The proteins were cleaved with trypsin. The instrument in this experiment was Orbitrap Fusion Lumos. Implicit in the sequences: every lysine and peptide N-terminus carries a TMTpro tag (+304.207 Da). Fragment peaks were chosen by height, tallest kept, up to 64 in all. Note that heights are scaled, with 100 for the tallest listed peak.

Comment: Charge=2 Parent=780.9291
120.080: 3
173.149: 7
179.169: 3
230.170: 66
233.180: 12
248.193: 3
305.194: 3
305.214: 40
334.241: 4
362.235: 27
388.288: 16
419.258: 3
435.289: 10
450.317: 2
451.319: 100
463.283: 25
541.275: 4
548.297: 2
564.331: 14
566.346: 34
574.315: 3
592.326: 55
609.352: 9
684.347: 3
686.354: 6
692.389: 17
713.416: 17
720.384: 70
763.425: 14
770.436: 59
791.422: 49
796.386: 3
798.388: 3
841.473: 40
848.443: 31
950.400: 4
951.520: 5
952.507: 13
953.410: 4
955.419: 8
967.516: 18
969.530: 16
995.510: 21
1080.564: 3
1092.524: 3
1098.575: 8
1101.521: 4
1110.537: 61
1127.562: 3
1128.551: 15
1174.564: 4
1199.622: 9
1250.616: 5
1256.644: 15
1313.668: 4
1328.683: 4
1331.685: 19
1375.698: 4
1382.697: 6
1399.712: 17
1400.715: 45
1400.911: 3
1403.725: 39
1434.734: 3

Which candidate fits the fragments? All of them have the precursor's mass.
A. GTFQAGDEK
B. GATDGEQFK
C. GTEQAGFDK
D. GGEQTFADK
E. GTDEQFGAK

GTEQAGFDK, candidate C.

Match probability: 99%
Annotation: 120.080 [immonium F]; 305.214 [whole tag]; 334.241 [a1]; 362.235 [b1]; 435.289 [a2]; 451.319 [y1]; 463.283 [b2]; 541.275 [y7-17^2]; 564.331 [a3]; 566.346 [y2]; 574.315 [b3-18]; 592.326 [b3]; 692.389 [a4]; 713.416 [y3]; 720.384 [b4]; 763.425 [a5]; 770.436 [y4]; 791.422 [b5]; 841.473 [y5]; 848.443 [b6]; 951.520 [y6-18]; 952.507 [y6-17]; 967.516 [a7]; 969.530 [y6]; 995.510 [b7]; 1080.564 [y7-18]; 1092.524 [b8-18]; 1098.575 [y7]; 1110.537 [b8]; 1199.622 [y8]